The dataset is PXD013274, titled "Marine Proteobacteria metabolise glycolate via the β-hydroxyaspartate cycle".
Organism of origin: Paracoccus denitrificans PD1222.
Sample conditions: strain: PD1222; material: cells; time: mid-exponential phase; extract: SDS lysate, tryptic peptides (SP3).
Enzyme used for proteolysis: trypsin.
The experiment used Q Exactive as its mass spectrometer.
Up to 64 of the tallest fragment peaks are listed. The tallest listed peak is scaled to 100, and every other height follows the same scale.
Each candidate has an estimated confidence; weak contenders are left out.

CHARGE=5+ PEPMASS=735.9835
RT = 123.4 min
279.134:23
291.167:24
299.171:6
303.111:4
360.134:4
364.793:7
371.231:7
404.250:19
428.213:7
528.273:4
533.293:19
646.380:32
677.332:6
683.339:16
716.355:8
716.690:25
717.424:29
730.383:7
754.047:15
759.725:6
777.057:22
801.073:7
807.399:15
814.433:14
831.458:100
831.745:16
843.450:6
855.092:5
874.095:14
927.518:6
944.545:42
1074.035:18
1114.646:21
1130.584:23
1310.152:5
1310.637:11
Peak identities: {"291.167": "y3 +SGK", "404.250": "y4 +L", "533.293": "y5 +E", "646.380": "y6 +L", "717.424": "y7 +A", "831.458": "y8 +N", "944.545": "y9 +I", "1114.646": "y11 +GL", "371.231": "b3 +LKE", "730.383": "b6 +LMD", "683.339": "b18³⁺", "1074.035": "b19²⁺ +V", "716.355": "b19³⁺", "1130.584": "b20²⁺ +I", "754.047": "b20³⁺", "807.399": "b21³⁺ +C(+57.02)", "1310.152": "b24²⁺ +AAG", "814.433": "y8-NH3", "927.518": "y9-NH3", "1310.637": "y25-NH3²⁺", "299.171": "b5-H2O²⁺", "303.111": "int C(+57.02)AA", "360.134": "int C(+57.02)AAG", "428.213": "int NALE"}
Candidate sequences:
1. LKELMDIPVFHDDQHGTAVIC(+57.02)AAGLINALELSGK | 90%
PTMs: carbamidomethylation on C21; Elemental formula: C162H263N43O50S2; Calculated mass: 3674.8800 Da; Mass error: +0.3 ppm; Bonds covered: 15 of 33; Protein match: Malate dehydrogenase (Oxaloacetate-decarboxylating) (NADP(+)), Phosphate acetyltransferase (Pden_0848, A1B0B6); Residues: 158-191; Taxon: Paracoccus denitrificans; Measured neutral mass: 3674.881 Da; Residues the ladder does not order: L1-E3, L4-D6, I7-A18, S32-K34